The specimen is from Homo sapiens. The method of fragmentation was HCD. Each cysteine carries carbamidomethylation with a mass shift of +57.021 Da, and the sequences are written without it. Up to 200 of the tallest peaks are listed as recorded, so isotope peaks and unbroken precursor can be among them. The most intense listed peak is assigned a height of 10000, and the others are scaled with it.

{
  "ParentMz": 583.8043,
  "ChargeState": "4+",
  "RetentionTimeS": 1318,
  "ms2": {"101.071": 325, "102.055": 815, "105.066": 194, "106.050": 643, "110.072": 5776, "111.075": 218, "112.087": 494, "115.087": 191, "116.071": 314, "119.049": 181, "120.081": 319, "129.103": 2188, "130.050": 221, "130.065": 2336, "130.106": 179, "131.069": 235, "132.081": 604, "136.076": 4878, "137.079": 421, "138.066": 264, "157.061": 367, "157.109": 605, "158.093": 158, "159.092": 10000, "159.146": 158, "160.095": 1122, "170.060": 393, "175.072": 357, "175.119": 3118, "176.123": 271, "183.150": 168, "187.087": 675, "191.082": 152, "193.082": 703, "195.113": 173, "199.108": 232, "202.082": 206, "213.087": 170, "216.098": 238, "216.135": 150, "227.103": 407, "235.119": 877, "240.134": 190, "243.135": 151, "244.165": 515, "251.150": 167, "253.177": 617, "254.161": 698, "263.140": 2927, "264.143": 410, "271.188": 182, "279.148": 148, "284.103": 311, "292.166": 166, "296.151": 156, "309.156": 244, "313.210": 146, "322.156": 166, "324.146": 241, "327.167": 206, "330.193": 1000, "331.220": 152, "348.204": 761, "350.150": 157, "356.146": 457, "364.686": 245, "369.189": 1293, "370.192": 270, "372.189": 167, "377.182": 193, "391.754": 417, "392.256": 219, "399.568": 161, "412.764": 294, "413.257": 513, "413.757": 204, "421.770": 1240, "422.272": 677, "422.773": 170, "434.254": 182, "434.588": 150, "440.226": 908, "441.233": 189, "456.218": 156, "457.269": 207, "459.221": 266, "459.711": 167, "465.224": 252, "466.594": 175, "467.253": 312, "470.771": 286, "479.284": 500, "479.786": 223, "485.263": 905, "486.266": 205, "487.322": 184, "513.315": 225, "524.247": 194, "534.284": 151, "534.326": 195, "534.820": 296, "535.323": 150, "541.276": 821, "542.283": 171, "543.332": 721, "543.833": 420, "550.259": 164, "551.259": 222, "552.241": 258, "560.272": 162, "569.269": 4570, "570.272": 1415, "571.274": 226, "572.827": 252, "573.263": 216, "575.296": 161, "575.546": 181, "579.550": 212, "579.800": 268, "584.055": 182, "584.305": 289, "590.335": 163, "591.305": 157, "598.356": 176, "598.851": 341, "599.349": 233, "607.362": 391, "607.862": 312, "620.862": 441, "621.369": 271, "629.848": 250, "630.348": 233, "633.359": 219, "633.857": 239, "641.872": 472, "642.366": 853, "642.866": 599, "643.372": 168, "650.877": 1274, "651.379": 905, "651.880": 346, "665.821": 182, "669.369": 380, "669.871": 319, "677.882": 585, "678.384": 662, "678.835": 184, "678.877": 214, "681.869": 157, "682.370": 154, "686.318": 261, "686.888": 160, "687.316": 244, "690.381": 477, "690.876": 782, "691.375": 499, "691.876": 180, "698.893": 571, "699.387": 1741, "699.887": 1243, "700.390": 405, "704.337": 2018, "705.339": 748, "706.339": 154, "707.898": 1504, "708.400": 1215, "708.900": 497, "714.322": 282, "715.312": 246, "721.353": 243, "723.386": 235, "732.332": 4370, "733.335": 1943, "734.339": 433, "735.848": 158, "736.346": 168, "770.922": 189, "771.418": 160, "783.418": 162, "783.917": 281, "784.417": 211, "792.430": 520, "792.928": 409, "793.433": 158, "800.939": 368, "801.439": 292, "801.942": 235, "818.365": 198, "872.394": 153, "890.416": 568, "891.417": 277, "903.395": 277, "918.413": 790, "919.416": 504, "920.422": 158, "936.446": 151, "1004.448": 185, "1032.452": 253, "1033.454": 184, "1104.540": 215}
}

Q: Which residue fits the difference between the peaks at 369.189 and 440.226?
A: The gap comes to 71.037. The residue that fits is alanine (A), residue mass 71.037.

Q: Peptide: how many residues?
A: Its length is 18 residues.

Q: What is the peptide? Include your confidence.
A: RPDAEYWNSQKDLLERRR, near certain

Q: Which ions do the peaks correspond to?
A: {"159.092": "imm(W)", "136.076": "imm(Y)", "569.269": "b5", "732.332": "b6", "175.119": "y1", "704.337": "a6", "733.335": "b6 13C", "699.387": "y11-NH3++", "707.898": "y11++", "570.272": "b5 13C", "369.189": "b3", "650.877": "y10++", "699.887": "y11-NH3++ 13C", "421.770": "y6++", "708.400": "y11++ 13C", "160.095": "imm(W) 13C", "440.226": "b4", "651.379": "y10++ 13C", "642.366": "y10-NH3++", "541.276": "a5", "102.055": "imm(E)", "918.413": "b7", "705.339": "a6 13C", "543.332": "y8++", "254.161": "b2", "422.272": "y6++ 13C", "157.109": "y1-H2O", "642.866": "y10-NH3++ 13C", "698.893": "y11-H2O++", "890.416": "a7", "792.430": "y12-NH3++", "244.165": "y3++", "413.257": "y6-NH3++", "919.416": "b7 13C", "479.284": "y7++", "708.900": "y11++ 13C2", "112.087": "imm(R-NH3)", "641.872": "y10-H2O++", "734.339": "b6 13C2", "137.079": "imm(Y) 13C", "543.833": "y8++ 13C", "792.928": "y12-NH3++ 13C", "700.390": "y11-NH3++ 13C2", "607.362": "y9++", "800.939": "y12++", "651.880": "y10++ 13C2", "598.851": "y9-NH3++", "101.071": "imm(Q)", "607.862": "y9++ 13C", "534.820": "y8-NH3++", "412.764": "y6-H2O++", "801.439": "y12++ 13C", "470.771": "y7-NH3++", "714.322": "b6-H2O", "891.417": "a7 13C", "176.123": "y1 13C", "370.192": "b3 13C", "579.800": "prec-NH3++++ 13C", "459.221": "b11+++", "552.241": "b5-NH3", "1032.452": "b8", "715.312": "b6-NH3", "216.098": "internal-SQ", "801.942": "y12++ 13C2", "599.349": "y9-NH3++ 13C", "571.274": "b5 13C2", "479.786": "y7++ 13C", "551.259": "b5-H2O", "579.550": "prec-NH3++++", "202.082": "internal-NS", "413.757": "y6-NH3++ 13C", "534.326": "y8-H2O++", "441.233": "b4 13C", "1033.454": "b8 13C", "487.322": "y3", "434.254": "y10+++", "598.356": "y4-H2O", "542.283": "a5 13C", "422.773": "y6++ 13C2", "213.087": "internal-PD", "643.372": "y10-NH3++ 13C2", "459.711": "b7++", "372.189": "internal-QKD", "322.156": "internal-YW-CO", "793.433": "y12-NH3++ 13C2", "158.093": "y1-NH3", "920.422": "b7 13C2", "350.150": "internal-YW", "706.339": "a6 13C2", "331.220": "y2", "243.135": "internal-LE", "434.588": "y10+++ 13C", "535.323": "y8-NH3++ 13C", "313.210": "y2-H2O"}

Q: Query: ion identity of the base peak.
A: m/z 159.092 represents imm(W), namely the immonium ion of tryptophan.

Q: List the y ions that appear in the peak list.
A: y1, y2, y3, y6, y7, y8, y9, y10, y11 and y12.